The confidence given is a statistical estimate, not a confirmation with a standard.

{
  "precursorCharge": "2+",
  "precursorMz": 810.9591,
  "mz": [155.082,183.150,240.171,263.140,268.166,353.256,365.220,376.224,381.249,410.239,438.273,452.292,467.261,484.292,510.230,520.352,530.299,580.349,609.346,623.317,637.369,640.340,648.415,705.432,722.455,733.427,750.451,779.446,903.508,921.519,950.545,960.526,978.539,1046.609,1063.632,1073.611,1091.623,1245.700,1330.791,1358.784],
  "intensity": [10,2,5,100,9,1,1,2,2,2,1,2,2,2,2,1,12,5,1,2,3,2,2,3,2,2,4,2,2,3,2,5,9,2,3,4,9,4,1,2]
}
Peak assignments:
mz,ion
155.08,int. GP
240.17,a3
263.14,y2
268.17,b3
353.26,a4
365.22,int. PGLP
376.22,y3
381.25,b4
410.24,int. PLAQ
452.29,b5
467.26,int. PLAQG
530.30,y5
580.35,b6
637.37,b7
722.46,a8
733.43,b8-NH3
750.45,b8
903.51,b11-H2O
921.52,b11
950.55,a12
960.53,b12-H2O
978.54,b12
1063.63,a13
1073.61,b13-H2O
1091.62,b13
1245.70,b15
1330.79,a16
1358.78,b16
Best candidate: LGPLAQGLGGGGIPGLPF
ID confidence: 99%
Next best: none close
Explained intensity: 91%
Bonds covered: 11 of 17
Protein's organism: Streptomyces rimosus
Residues whose order the peaks leave open: L1-P3, P14-G15, P17-F18

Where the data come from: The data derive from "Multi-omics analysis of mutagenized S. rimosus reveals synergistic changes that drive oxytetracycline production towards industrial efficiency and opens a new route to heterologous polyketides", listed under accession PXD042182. organism=Streptomyces rimosus subsp. rimosus. Conditions of this sample: material: cells. Enzymatic digestion was performed using trypsin. The instrument used was Q Exactive HF. Fragments with a clear isotope pattern were recalculated as singly charged ions.